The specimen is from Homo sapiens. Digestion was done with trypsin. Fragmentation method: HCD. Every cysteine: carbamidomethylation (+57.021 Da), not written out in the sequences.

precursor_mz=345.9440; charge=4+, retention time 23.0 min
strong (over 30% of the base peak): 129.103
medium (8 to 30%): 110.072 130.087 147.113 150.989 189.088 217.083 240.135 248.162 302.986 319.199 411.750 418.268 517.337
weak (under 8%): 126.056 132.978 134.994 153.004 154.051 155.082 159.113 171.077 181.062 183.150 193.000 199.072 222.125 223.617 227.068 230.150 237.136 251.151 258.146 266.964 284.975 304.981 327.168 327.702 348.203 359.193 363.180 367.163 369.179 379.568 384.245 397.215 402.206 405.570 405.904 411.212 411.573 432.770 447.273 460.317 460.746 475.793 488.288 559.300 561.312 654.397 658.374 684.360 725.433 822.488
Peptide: [Carbamyl]-SEKEPLHVVATK
ID confidence: 99%
Mass error: +4.3 ppm; Intensity explained: 53%; Backbone bonds with an ion: 8 of 11
Assignments: 110.072 imm H | 129.103 y1-H2O | 130.087 y1-NH3 | 147.113 y1 | 230.150 y2-H2O | 248.162 y2 | 319.199 y3 | 327.702 y6^2 | 348.203 PLH internal | 384.245 y7^2 | 418.268 y4 | 432.770 y8^2 | 447.273 PLHV internal | 488.288 y9-H2O^2 | 517.337 y5 | 654.397 y6